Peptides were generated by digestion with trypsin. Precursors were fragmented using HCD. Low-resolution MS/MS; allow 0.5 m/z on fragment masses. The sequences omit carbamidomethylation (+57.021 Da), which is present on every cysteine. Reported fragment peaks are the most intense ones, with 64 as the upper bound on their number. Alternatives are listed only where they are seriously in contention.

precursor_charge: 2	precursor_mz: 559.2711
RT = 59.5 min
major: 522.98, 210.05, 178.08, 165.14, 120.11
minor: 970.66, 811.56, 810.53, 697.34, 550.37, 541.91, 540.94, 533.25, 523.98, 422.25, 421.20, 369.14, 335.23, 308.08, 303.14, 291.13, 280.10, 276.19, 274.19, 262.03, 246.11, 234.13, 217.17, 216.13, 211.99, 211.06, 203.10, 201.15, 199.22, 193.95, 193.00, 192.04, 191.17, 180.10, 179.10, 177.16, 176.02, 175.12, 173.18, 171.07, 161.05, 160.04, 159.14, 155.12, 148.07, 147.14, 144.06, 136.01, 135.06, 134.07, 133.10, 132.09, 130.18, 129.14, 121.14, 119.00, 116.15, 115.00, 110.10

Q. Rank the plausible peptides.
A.
* FCLFQSTSK: 0.99

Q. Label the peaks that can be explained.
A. 308.08 b2 | 422.25 y4 | 810.53 y7 | 697.34 y6 | 533.25 y5-NH3 | 234.13 y2 | 147.14 y1 | 129.14 y1-H2O | 811.56 y7 M+1 | 217.17 y2-NH3 | 216.13 y2-H2O | 335.23 y3 | 291.13 b2-NH3 | 280.10 a2 | 421.20 b3

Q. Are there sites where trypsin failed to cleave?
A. No missed cleavages.